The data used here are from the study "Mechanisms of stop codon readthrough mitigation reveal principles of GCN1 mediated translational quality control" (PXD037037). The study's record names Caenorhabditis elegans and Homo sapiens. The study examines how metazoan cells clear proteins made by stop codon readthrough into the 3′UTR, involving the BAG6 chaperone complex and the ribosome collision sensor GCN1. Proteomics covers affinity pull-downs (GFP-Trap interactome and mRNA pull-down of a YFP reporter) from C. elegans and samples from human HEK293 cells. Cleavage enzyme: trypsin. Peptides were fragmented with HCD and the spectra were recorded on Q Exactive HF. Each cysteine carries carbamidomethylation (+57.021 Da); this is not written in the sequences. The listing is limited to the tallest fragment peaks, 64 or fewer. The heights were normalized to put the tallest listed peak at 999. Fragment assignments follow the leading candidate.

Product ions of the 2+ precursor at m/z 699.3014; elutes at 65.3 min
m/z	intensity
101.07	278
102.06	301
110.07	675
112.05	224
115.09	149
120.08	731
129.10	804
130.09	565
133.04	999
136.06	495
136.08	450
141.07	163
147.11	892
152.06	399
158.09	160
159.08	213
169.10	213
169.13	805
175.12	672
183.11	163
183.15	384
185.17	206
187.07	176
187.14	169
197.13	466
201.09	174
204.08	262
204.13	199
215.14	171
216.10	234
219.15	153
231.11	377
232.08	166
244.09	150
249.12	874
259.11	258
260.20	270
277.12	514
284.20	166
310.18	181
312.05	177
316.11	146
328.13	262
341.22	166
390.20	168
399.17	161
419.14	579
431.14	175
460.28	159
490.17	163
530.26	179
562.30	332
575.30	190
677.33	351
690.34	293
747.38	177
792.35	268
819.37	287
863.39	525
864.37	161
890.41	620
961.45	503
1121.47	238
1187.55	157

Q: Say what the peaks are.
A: 147.11: y1; 260.20: y2; 460.28: y4; 575.30: y5; 690.34: y6; 819.37: y7; 890.41: y8; 961.45: y9; 1121.47: y10; 277.12: b2; 129.10: y1-H2O; 130.09: y1-NH3; 259.11: b2-H2O; 419.14: b3-H2O; 490.17: b4-H2O; 102.06: a1; 249.12: a2; 316.11: int AED; 431.14: int AEDD; 120.08: imm F; 133.04: imm C(cam)

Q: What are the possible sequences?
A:
1) EFCAAEDDEALK: 0.99